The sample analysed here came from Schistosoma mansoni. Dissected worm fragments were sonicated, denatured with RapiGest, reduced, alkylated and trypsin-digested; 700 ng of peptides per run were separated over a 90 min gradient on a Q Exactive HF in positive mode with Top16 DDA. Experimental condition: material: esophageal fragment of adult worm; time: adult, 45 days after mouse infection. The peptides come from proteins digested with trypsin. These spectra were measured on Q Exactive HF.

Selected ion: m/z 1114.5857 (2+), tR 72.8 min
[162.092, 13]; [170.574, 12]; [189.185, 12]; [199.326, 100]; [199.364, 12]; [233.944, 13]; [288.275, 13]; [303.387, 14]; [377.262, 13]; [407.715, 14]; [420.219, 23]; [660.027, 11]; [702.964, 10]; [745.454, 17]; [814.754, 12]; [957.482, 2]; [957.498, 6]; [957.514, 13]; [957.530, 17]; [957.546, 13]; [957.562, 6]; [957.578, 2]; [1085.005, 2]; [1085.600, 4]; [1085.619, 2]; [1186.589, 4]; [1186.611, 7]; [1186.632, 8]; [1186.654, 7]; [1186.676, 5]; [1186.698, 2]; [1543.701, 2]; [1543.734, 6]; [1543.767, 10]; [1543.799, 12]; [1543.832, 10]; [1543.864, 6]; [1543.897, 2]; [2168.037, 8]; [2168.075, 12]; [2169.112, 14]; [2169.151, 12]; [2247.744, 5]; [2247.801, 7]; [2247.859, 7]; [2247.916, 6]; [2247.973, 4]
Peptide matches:
#1 GWVTQIATNATQPDLLVSASR, 90%
Modified residues: none
Formula: C97H158N28O32
Calculated monoisotopic mass: 2227.1597 Da
Precursor mass error: -1.3 ppm
Matched intensity: 16%
Bond coverage: 6 of 20
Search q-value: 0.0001
Protein match: Small ribosomal subunit protein RACK1 (Q8T6T3)
Protein positions: 16-36
Taxon: Schistosoma mansoni
Precursor neutral mass: 2227.157 Da
Peak labels: y4 (420.22), y7 (745.45), y9 (957.53), y10 (1085.60), y11 (1186.63), y15 (1543.80)